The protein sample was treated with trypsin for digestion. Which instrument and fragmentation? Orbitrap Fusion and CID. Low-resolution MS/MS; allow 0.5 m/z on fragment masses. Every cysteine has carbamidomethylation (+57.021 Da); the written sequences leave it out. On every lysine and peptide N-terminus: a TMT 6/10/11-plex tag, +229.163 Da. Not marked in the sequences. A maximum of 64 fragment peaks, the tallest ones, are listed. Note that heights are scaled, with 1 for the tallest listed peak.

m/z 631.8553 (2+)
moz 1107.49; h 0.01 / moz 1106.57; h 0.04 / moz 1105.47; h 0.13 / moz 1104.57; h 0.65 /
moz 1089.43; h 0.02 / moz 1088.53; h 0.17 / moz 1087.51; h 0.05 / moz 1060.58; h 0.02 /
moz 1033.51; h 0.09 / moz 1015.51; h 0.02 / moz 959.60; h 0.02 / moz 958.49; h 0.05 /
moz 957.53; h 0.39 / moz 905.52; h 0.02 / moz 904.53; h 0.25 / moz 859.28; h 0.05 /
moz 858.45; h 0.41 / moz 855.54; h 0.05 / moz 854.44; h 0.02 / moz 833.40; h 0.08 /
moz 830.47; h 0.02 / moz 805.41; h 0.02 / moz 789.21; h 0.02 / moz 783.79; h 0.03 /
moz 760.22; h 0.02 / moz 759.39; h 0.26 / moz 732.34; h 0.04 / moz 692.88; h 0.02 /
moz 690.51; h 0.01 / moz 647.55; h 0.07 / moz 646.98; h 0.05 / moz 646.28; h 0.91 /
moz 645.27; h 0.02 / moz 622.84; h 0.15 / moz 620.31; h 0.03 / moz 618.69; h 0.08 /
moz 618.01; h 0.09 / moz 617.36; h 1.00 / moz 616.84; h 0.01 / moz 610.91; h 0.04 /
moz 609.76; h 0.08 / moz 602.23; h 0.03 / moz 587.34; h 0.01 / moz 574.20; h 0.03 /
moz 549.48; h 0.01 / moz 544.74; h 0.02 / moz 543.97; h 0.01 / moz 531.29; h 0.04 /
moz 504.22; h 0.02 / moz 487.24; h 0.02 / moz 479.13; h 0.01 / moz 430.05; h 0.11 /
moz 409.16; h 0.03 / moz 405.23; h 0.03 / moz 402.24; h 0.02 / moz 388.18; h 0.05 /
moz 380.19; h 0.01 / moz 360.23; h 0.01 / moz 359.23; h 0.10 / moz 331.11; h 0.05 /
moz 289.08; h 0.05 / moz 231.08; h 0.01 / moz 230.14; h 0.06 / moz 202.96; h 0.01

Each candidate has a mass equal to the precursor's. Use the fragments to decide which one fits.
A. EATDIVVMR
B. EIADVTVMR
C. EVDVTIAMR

Which one? A, EATDIVVMR. Matching b and y ions: 14 for A, 7 for B and 6 for C.

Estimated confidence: 0.99
Interpreted peaks:
  289.08 y2-NH3
  331.11 a1
  359.23 b1
  360.23 b1 M+1
  388.18 y3-NH3
  402.24 a2
  405.23 y3
  430.05 b2
  531.29 b3
  617.36 y5
  622.84 parent-H2O++
  646.28 b4
  732.34 y6
  759.39 b5
  760.22 b5 M+1
  833.40 y7
  858.45 b6
  859.28 b6 M+1
  904.53 y8
  905.52 y8 M+1
  957.53 b7
  958.49 b7 M+1
  1088.53 b8
  1089.43 b8 M+1